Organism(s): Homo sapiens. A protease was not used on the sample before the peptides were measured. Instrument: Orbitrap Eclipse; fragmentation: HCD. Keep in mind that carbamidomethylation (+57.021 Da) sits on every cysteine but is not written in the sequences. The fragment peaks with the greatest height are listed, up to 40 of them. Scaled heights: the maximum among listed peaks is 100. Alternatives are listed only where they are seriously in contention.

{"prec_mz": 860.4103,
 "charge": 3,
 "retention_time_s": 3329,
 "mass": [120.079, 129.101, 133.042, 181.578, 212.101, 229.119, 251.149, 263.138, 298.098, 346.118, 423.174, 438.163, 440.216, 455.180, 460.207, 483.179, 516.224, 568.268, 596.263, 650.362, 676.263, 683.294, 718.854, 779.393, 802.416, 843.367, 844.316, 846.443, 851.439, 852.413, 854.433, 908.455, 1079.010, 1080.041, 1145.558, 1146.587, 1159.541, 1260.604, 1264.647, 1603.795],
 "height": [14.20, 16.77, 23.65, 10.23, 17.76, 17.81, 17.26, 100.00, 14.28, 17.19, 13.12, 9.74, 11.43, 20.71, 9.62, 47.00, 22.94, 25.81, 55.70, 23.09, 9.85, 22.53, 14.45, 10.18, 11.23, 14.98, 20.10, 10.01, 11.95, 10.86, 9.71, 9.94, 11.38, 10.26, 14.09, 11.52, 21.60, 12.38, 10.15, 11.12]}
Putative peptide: LDVELGRTTCTKTQPNLDNCPF - 60%
Precursor neutral mass: 2578.209 Da
Ions assigned:
| m/z | ion |
|---|---|
| 263.138 | y2 |
| 133.042 | immonium C(cam) |
| 229.119 | b2 |
| 120.079 | immonium F |
| 1145.558 | b10 |
| 423.174 | y3 |
| 440.216 | int(PNLD) |
| 802.416 | b14^2 |
| 1603.795 | b14 |